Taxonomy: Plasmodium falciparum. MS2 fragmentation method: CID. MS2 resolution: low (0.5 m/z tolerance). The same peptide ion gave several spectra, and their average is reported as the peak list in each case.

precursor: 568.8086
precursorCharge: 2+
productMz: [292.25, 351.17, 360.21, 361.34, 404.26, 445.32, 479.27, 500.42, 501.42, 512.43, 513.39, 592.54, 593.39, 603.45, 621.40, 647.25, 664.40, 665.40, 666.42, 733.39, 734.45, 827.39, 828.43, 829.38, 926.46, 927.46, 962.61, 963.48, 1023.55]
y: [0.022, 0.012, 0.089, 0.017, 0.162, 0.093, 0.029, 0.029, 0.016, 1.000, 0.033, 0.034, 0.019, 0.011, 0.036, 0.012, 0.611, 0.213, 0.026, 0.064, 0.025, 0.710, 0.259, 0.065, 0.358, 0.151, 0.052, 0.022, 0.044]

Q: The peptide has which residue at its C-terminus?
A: That is arginine (R).

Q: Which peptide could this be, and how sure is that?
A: LPVYFINDR, confident, 99%

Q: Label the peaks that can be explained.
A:
| m/z | ion |
|---|---|
| 404.26 | y3 +NDR |
| 664.40 | y5 +FI |
| 827.39 | y6 +Y |
| 926.46 | y7 +V |
| 1023.55 | y8 +P |
| 512.43 | y8++ |
| 733.39 | b6 |
| 962.61 | b8 +ND |
| 500.42 | y4-NH3 |
| 292.25 | b3-H2O |
| 445.32 | a4 |
| 665.40 | y5 13C |
| 734.45 | b6 13C |
| 828.43 | y6 13C |
| 927.46 | y7 13C |
| 963.48 | b8 13C |

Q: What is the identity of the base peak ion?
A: For m/z 512.43, the assignment is y8++: the last 8 residues (PVYFINDR), charge 2+.

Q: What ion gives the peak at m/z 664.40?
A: What appears at m/z 664.40 is y5, namely the last 5 residues (FINDR), charge 1+.

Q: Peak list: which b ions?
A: b6 and b8.

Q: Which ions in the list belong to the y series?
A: y3, y5, y6, y7 and y8.